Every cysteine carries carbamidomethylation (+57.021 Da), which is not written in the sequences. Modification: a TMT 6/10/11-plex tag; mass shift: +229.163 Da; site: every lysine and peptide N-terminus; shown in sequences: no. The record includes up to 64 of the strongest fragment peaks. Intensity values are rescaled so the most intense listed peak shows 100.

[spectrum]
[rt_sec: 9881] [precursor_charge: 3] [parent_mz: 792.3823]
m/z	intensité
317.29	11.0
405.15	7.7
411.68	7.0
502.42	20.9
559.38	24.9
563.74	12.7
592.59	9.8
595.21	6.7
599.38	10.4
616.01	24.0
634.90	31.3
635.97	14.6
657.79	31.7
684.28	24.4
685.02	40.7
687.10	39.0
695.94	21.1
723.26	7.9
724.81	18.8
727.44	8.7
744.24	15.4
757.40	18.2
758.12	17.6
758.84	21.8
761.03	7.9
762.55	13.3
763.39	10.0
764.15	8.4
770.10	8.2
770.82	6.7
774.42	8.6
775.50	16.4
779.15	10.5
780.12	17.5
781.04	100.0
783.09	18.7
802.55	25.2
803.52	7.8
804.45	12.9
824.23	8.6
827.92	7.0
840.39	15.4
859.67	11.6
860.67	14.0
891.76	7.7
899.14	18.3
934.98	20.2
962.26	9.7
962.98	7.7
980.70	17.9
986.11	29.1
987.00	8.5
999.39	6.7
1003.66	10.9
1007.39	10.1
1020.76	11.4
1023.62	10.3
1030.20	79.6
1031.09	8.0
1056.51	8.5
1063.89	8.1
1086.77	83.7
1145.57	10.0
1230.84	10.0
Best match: VAPETLYGGLCMDCYVIGGA
Confidence in the match: high
PTMs: only the fixed ones; Chemical formula: C101[13C]4H164N23[15N]O32S3; Monoisotopic mass: 2374.1210 Da; Matched intensity: 30%; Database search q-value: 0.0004; From protein: Extradiol ring-cleavage dioxygenase (PAPYR_4557, A0ABQ8UPP6); Protein positions: 247-266; Observed mass: 2374.125 Da; Residues whose order the peaks leave open: V1-T5, G8-L10, M12-C14, G18-A20
Identified fragments:
- 317.29: y4
- 1145.57: y10
- 727.44: b5
- 840.39: b6
- 1003.66: b7
- 1230.84: b10
- 616.01: b10(2+)
- 695.94: b11(2+)
- 899.14: b14(2+)
- 980.70: b15(2+)
- 1030.20: b16(2+)
- 1086.77: b17(2+)
- 687.10: b11-18(2+)

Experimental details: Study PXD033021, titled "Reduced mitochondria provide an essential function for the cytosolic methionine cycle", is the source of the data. The analysed material came from Paratrimastix pyriformis. The sample: material: cells; tmt channels: differential centrifugation subcellular fractions (LOPIT). Cleaved with trypsin. The measurements used Orbitrap Fusion as the mass spectrometer and CID for fragmentation. Fragment tolerance: 0.5 m/z.